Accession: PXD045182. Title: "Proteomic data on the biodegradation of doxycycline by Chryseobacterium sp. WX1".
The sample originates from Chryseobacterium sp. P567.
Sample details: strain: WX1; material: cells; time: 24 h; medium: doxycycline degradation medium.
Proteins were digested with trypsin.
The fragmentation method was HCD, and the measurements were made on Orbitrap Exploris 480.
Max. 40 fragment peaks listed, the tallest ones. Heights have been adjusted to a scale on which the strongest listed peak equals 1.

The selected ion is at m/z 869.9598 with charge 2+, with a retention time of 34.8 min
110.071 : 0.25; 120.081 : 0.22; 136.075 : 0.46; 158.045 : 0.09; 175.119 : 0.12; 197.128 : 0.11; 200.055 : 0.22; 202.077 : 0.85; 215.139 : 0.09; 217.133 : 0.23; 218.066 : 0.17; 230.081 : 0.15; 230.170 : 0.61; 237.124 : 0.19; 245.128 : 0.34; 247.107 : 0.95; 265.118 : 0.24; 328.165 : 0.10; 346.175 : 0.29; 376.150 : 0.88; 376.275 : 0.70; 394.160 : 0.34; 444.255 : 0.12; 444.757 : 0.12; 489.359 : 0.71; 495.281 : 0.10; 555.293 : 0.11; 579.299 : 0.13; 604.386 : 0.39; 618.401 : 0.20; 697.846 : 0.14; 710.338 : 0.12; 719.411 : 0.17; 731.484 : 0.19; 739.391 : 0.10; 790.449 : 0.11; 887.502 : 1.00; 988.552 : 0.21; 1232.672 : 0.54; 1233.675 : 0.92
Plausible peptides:
1. YTEIPFTPADDLK(+229.16) (confidence 99%)
Formula: C78[13C]4H124N15[15N]O25
Theoretical neutral mass: 1737.9028 Da
Precursor mass error: +1.3 ppm
Share of listed intensity explained: 69%
Precursor neutral mass: 1737.905 Da
Order not fixed by the main ion series: Y1-T2, P5-F6
Assignments: {"376.28": "y1", "489.36": "y2", "604.39": "y3", "719.41": "y4", "790.45": "y5", "887.50": "y6", "444.26": "y6 2+", "988.55": "y7", "1232.67": "y9", "265.12": "b2", "394.16": "b3", "247.11": "b2-H2O", "376.15": "b3-H2O", "237.12": "a2", "217.13": "internal PF-CO", "245.13": "internal PF", "328.17": "internal PFT-H2O", "346.18": "internal PFT", "120.08": "imm(F)", "136.08": "imm(Y)", "230.17": "cleaved tag", "444.76": "y6 2+ isotope"}